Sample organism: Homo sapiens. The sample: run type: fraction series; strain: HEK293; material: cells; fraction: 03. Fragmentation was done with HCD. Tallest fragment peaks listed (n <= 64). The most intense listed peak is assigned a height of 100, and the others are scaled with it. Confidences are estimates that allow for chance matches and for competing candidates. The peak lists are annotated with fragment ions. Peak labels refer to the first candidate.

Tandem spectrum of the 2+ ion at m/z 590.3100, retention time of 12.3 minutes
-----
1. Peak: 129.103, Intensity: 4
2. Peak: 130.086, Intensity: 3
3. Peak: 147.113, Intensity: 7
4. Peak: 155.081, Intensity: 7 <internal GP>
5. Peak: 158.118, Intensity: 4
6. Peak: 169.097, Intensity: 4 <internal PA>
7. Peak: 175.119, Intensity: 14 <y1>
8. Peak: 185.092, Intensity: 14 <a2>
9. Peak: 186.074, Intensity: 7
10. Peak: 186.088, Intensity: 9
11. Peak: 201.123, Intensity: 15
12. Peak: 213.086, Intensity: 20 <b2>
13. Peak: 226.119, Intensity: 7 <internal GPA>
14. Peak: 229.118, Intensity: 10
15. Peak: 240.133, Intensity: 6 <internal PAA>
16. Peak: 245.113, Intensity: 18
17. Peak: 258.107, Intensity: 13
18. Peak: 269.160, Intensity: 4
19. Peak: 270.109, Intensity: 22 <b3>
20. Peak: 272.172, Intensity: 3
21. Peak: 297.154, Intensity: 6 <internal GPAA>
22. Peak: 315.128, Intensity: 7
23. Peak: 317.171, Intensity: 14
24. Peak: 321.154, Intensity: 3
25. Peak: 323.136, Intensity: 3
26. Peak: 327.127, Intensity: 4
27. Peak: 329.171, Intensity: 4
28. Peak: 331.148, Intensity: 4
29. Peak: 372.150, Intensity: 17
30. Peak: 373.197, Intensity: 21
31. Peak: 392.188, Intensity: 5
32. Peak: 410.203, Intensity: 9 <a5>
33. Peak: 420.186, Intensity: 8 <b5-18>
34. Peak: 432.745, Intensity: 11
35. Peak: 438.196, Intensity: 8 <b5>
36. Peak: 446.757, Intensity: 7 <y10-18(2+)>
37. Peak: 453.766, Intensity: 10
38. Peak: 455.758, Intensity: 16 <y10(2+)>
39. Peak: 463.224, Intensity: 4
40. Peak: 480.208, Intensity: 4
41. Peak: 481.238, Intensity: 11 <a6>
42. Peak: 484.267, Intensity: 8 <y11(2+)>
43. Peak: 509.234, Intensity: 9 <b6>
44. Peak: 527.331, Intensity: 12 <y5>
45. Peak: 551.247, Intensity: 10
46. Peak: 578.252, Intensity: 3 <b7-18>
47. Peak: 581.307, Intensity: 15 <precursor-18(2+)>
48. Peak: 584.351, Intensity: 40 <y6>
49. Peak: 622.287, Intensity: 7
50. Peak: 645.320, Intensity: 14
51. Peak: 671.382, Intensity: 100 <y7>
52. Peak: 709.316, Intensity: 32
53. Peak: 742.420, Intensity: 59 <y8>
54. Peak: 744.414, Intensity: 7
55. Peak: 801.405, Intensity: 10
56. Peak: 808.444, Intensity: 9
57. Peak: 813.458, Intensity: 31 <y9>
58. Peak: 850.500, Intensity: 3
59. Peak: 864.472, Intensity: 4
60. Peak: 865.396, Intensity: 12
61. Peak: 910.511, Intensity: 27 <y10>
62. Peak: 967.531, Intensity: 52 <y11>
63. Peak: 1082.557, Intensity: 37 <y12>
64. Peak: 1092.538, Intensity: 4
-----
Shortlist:
1) PDGPAASGPAAIR 0.99
Modifications: none; Formula: C50H82N16O17; Calculated monoisotopic mass: 1178.6044 Da; Protein match: Spermidine synthase (SRM, P19623); Position in protein: 5-17; Species: Homo sapiens; Precursor neutral mass: 1178.605 Da; Order taken from the database: P9-I12